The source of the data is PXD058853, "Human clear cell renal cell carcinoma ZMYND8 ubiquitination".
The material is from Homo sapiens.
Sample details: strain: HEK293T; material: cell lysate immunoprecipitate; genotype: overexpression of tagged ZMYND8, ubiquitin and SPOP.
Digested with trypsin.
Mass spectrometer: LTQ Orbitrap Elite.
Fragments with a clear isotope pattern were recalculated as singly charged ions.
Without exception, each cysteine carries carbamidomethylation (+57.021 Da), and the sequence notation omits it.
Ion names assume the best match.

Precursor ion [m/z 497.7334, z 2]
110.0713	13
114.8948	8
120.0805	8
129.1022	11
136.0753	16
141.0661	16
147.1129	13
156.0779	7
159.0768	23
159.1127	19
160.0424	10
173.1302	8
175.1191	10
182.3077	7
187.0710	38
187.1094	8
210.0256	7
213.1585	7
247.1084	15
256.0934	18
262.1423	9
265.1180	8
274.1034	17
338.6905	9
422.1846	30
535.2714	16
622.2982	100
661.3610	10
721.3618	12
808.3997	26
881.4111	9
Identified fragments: a2 at 159.0768, internal SV-CO at 159.1127, y1 at 175.1191, b2 at 187.0710, internal SV at 187.1094, b3-H2O at 256.0934, b3 at 274.1034, y3 at 422.1846, y4 at 535.2714, y5 at 622.2982, y6 at 721.3618, y7 at 808.3997
Candidate: GESVSISCR (confidence 0.99)
Modifications: only the fixed ones
Chemical formula: C38H67N13O16S
Precursor error: -2.7 ppm
Bond coverage: 6 of 8
Observed mass: 993.452 Da